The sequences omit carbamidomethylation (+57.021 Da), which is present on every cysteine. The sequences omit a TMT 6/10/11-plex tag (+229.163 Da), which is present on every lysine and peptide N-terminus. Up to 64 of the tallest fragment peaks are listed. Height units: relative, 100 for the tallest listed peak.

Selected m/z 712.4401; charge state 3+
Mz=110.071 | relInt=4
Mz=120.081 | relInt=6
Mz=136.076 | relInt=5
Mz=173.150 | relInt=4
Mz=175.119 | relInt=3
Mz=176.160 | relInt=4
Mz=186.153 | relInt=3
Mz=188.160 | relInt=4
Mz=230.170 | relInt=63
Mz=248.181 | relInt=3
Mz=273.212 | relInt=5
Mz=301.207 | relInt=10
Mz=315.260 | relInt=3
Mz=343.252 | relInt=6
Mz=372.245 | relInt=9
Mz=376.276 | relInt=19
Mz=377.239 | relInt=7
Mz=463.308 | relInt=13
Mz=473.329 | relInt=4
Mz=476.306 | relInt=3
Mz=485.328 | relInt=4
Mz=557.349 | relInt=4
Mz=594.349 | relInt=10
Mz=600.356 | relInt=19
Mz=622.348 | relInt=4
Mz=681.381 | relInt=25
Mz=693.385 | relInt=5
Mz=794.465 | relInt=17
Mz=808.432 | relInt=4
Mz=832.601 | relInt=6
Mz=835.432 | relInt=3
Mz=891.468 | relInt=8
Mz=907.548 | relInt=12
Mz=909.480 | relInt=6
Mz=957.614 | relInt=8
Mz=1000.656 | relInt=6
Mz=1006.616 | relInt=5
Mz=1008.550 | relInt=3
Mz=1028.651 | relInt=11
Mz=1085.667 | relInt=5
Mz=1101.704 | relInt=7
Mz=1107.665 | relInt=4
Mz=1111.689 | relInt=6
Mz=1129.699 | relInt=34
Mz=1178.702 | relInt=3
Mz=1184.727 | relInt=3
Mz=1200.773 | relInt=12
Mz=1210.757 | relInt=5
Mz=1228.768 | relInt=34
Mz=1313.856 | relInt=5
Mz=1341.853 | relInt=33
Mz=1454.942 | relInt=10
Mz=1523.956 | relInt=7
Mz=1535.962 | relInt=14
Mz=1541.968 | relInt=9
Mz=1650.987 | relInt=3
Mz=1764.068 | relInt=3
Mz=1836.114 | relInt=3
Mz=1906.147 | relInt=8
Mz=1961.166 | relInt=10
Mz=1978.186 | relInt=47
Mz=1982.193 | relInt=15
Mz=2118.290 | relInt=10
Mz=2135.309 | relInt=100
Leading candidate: AALDKATVLLSMSK
ID confidence: near certain, 99%
Modifications: only the fixed ones
Elemental formula: C87[13C]12H174N19[15N]3O26S
Precursor error: -0.9 ppm
Explained intensity: 72%
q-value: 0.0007
From protein: Programmed cell death protein 4 (PDCD4, Q53EL6)
Protein positions: 293-306
Taxon: Homo sapiens
Order not fixed by the main ion series: none
Annotated peaks:
Mz=110.071 | relInt=4 | label=none
Mz=120.081 | relInt=6 | label=none
Mz=136.076 | relInt=5 | label=none
Mz=173.150 | relInt=4 | label=none
Mz=175.119 | relInt=3 | label=none
Mz=176.160 | relInt=4 | label=none
Mz=186.153 | relInt=3 | label=none
Mz=188.160 | relInt=4 | label=none
Mz=230.170 | relInt=63 | label=intact tag
Mz=248.181 | relInt=3 | label=none
Mz=273.212 | relInt=5 | label=a1
Mz=301.207 | relInt=10 | label=b1
Mz=315.260 | relInt=3 | label=none
Mz=343.252 | relInt=6 | label=none
Mz=372.245 | relInt=9 | label=b2
Mz=376.276 | relInt=19 | label=y1
Mz=377.239 | relInt=7 | label=none
Mz=463.308 | relInt=13 | label=y2
Mz=473.329 | relInt=4 | label=none
Mz=476.306 | relInt=3 | label=none
Mz=485.328 | relInt=4 | label=b3
Mz=557.349 | relInt=4 | label=none
Mz=594.349 | relInt=10 | label=y3
Mz=600.356 | relInt=19 | label=b4
Mz=622.348 | relInt=4 | label=none
Mz=681.381 | relInt=25 | label=y4
Mz=693.385 | relInt=5 | label=none
Mz=794.465 | relInt=17 | label=y5
Mz=808.432 | relInt=4 | label=none
Mz=832.601 | relInt=6 | label=none
Mz=835.432 | relInt=3 | label=none
Mz=891.468 | relInt=8 | label=none
Mz=907.548 | relInt=12 | label=y6
Mz=909.480 | relInt=6 | label=none
Mz=957.614 | relInt=8 | label=b5
Mz=1000.656 | relInt=6 | label=a6
Mz=1006.616 | relInt=5 | label=y7
Mz=1008.550 | relInt=3 | label=none
Mz=1028.651 | relInt=11 | label=b6
Mz=1085.667 | relInt=5 | label=none
Mz=1101.704 | relInt=7 | label=a7
Mz=1107.665 | relInt=4 | label=y8
Mz=1111.689 | relInt=6 | label=b7-H2O
Mz=1129.699 | relInt=34 | label=b7
Mz=1178.702 | relInt=3 | label=y9
Mz=1184.727 | relInt=3 | label=none
Mz=1200.773 | relInt=12 | label=a8
Mz=1210.757 | relInt=5 | label=b8-H2O
Mz=1228.768 | relInt=34 | label=b8
Mz=1313.856 | relInt=5 | label=a9
Mz=1341.853 | relInt=33 | label=b9
Mz=1454.942 | relInt=10 | label=b10
Mz=1523.956 | relInt=7 | label=b11-H2O
Mz=1535.962 | relInt=14 | label=y10
Mz=1541.968 | relInt=9 | label=b11
Mz=1650.987 | relInt=3 | label=y11
Mz=1764.068 | relInt=3 | label=y12
Mz=1836.114 | relInt=3 | label=none
Mz=1906.147 | relInt=8 | label=none
Mz=1961.166 | relInt=10 | label=none
Mz=1978.186 | relInt=47 | label=none
Mz=1982.193 | relInt=15 | label=none
Mz=2118.290 | relInt=10 | label=none
Mz=2135.309 | relInt=100 | label=p

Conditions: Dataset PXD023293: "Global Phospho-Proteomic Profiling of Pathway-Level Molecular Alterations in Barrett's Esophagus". The sample was obtained from Homo sapiens. The sample: material: esophageal biopsy; multiplexed: Barrett's esophagus, paired adjacent normal and non-Barrett's control biopsies. Digested with trypsin. Instrument | Q Exactive HF-X. These are deconvoluted peaks, so an ion of higher charge, the precursor included, can appear at its 1+ m/z.